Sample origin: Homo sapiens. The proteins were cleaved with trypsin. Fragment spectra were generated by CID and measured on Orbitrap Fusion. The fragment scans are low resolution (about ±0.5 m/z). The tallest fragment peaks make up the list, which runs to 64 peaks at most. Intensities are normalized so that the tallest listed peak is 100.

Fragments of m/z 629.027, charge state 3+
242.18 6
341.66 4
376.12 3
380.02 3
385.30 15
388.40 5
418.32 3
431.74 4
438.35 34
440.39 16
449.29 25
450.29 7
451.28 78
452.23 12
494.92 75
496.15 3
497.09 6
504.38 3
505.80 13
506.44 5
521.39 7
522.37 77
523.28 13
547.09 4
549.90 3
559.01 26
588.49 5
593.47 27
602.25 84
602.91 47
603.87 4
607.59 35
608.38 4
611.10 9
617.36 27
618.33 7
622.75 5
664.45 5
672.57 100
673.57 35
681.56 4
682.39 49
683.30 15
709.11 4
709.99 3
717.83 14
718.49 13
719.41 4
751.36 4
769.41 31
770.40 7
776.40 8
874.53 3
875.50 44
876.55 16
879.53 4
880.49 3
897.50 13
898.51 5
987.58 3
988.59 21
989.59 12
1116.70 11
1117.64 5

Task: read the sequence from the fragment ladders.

Precursor m/z = 629.027, charge = 3+, neutral mass = 1884.059 Da.

y ladder, read from the C-terminal end, beginning with water plus a proton (19.018):
y1 451.28: +432.26 = K(+304.21)
y2 522.37: +71.09 = A
y3 682.39: +160.02 = C(+57.02)
y4 769.41: +87.02 = S
y5 897.50: +128.09 = Q
MH+ exceeds the last y ion by 987.57, corresponding to residues left unassigned

b series read N-terminus first; origin at a proton (1.007):
b1 418.32: +417.31 = L/I with the terminal +304.21
b? 776.40: +358.08 = residues left unassigned
b? 875.50: +99.10 = V
b? 988.59: +113.09 = L/I
b? 1116.70: +128.11 = Q

So far the sequence reads (+304.21)-L<358.08>VLQSC(+57.02)AK(+304.21), with masses in place of the unread parts. Any L could be I.

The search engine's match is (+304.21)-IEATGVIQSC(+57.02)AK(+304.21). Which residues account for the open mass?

- EATG: calculated 358.149, observed 358.08
The peptide's calculated mass is 1884.064 Da.

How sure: almost certain
Fragment assignments: y3 2+ = 341.66; y4 2+ = 385.30; b1 = 418.32; b6 2+ = 438.35; y5 2+ = 449.29; y1 = 451.28; y1 M+1 = 452.23; b7 2+ = 494.92; y2-H2O = 504.38; y6 2+ = 505.80; y2 = 522.37; y2 M+1 = 523.28; b8-H2O 2+ = 549.90; b8 2+ = 559.01; b9-H2O 2+ = 593.47; b9 2+ = 602.25; y3-H2O = 664.45; y3 = 682.39; y3 M+1 = 683.30; b11 2+ = 717.83; y4-H2O = 751.36; y4 = 769.41; y4 M+1 = 770.40; b5 = 776.40; b6 = 875.50; b6 M+1 = 876.55; y5-H2O = 879.53; y5 = 897.50; y5 M+1 = 898.51; b7 = 988.59; b7 M+1 = 989.59; b8 = 1116.70; b8 M+1 = 1117.64